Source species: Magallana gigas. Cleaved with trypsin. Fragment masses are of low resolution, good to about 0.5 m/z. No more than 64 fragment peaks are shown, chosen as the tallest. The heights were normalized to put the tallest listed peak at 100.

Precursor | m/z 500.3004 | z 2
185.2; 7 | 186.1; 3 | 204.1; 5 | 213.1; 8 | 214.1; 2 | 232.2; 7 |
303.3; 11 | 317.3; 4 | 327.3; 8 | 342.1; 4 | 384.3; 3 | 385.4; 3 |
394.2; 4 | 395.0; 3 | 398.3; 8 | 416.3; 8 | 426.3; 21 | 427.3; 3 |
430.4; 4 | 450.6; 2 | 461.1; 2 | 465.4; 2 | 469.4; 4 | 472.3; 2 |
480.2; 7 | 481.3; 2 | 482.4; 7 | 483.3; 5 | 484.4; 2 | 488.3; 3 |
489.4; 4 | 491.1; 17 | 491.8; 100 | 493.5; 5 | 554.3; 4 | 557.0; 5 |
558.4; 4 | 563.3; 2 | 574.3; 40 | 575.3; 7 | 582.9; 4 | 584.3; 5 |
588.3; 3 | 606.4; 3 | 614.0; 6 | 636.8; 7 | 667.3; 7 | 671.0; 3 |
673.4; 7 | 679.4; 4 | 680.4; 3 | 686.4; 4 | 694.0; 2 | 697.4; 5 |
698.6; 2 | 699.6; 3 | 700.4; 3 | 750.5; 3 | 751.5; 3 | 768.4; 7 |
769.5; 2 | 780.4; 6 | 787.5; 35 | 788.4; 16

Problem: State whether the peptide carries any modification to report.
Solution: None to report.

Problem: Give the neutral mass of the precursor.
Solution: Multiplying (m/z − 1.00728) by 2 gives a neutral mass of 998.586 Da.

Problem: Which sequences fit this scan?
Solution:
* VINVASLAGR, 0.99

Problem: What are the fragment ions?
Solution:
- 574.3: y6
- 787.5: y8
- 426.3: b4
- 491.1: precursor-H2O²⁺
- 788.4: y8 iso1
- 303.3: y3
- 213.1: b2
- 416.3: y4
- 768.4: b8
- 232.2: y2
- 673.4: y7
- 185.2: a2
- 575.3: y6 iso1
- 480.2: b5-NH3
- 697.4: b7
- 584.3: b6
- 679.4: b7-H2O
- 427.3: b4 iso1
- 751.5: b8-NH3
- 750.5: b8-H2O
- 481.3: b5-NH3 iso1
- 698.6: b7 iso1